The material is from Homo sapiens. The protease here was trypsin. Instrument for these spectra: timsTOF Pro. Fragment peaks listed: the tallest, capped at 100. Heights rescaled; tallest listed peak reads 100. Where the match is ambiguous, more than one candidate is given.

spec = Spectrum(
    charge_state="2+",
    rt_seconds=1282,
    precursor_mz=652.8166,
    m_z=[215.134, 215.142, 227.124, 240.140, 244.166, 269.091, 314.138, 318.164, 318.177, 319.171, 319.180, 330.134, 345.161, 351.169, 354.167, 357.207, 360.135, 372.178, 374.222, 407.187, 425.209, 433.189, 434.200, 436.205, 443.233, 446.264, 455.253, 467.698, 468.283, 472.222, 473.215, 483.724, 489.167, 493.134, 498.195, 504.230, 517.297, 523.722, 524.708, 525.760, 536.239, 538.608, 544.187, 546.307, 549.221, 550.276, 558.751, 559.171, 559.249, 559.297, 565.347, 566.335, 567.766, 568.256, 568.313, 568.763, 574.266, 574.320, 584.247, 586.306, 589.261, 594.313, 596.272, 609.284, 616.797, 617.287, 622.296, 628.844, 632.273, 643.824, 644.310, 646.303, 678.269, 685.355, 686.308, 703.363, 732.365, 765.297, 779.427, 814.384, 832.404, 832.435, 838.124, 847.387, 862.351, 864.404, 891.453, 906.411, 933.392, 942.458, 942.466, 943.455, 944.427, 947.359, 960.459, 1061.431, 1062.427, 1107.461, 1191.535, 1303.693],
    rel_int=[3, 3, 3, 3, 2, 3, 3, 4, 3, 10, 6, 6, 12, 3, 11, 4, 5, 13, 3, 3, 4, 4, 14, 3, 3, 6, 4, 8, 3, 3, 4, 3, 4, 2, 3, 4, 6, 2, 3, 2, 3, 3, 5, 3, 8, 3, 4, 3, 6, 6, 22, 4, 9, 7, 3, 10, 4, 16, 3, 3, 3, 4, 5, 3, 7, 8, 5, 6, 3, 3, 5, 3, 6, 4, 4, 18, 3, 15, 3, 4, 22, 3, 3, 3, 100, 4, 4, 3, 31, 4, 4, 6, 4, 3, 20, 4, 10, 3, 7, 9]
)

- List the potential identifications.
  LGC(pam)QEEGAAEVK
Probability: 99%

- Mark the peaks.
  [(832.404, "y8"), (960.459, "y9"), (703.363, "y7"), (574.320, "y6"), (345.161, "b3"), (567.766, "y10++"), (1191.535, "y11"), (446.264, "y4"), (517.297, "y5"), (559.249, "y10-NH3++"), (943.455, "y9-NH3"), (596.272, "y11++"), (644.310, "prec-NH3++"), (360.135, "int(GC(pam)Q)"), (685.355, "y7-H2O"), (558.751, "y10-H2O++"), (814.384, "y8-H2O"), (942.458, "y9-H2O"), (473.215, "b4"), (357.207, "y3-H2O"), (472.222, "y9-NH3++"), (584.247, "b5-H2O")]